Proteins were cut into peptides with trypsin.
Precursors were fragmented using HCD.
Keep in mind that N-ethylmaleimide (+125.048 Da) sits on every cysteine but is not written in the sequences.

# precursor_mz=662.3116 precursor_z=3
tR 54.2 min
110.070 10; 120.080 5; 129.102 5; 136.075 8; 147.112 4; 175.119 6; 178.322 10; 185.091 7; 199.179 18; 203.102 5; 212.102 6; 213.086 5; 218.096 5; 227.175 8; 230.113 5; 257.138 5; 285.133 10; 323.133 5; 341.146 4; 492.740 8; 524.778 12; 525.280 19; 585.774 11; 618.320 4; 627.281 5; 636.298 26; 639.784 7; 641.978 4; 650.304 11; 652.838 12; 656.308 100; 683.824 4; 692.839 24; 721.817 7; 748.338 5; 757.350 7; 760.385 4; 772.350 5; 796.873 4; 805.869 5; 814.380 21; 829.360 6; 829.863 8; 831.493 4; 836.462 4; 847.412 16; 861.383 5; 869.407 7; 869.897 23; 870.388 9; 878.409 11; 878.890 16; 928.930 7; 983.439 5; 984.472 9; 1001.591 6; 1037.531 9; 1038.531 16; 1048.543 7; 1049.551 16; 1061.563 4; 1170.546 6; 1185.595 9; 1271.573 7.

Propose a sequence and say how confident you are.
QTQNELTGEHSCIMIR
Probability: 0.99

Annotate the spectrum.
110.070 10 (immonium H); 120.080 5 (unassigned); 129.102 5 (unassigned); 136.075 8 (unassigned); 147.112 4 (unassigned); 175.119 6 (y1); 178.322 10 (unassigned); 185.091 7 (unassigned); 199.179 18 (unassigned); 203.102 5 (unassigned); 212.102 6 (b2-H2O); 213.086 5 (b2-NH3); 218.096 5 (unassigned); 227.175 8 (unassigned); 230.113 5 (b2); 257.138 5 (unassigned); 285.133 10 (unassigned); 323.133 5 (unassigned); 341.146 4 (b3-NH3); 492.740 8 (y7^2); 524.778 12 (unassigned); 525.280 19 (unassigned); 585.774 11 (y9^2); 618.320 4 (unassigned); 627.281 5 (y10-H2O^2); 636.298 26 (y10^2); 639.784 7 (unassigned); 641.978 4 (unassigned); 650.304 11 (unassigned); 652.838 12 (unassigned); 656.308 100 (prec-H2O^3); 683.824 4 (y11-H2O^2); 692.839 24 (y11^2); 721.817 7 (unassigned); 748.338 5 (unassigned); 757.350 7 (y12^2); 760.385 4 (y5); 772.350 5 (unassigned); 796.873 4 (unassigned); 805.869 5 (y13-NH3^2); 814.380 21 (y13^2); 829.360 6 (unassigned); 829.863 8 (unassigned); 831.493 4 (unassigned); 836.462 4 (unassigned); 847.412 16 (y6); 861.383 5 (unassigned); 869.407 7 (y14-H2O^2); 869.897 23 (y14-NH3^2); 870.388 9 (unassigned); 878.409 11 (y14^2); 878.890 16 (unassigned); 928.930 7 (y15^2); 983.439 5 (b9-H2O); 984.472 9 (y7); 1001.591 6 (unassigned); 1037.531 9 (unassigned); 1038.531 16 (unassigned); 1048.543 7 (unassigned); 1049.551 16 (unassigned); 1061.563 4 (unassigned); 1170.546 6 (y9); 1185.595 9 (unassigned); 1271.573 7 (y10).

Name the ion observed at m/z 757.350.
The peak at m/z 757.350 belongs to y12^2, i.e. the last 12 residues (ELTGEHSCIMIR), charge 2+.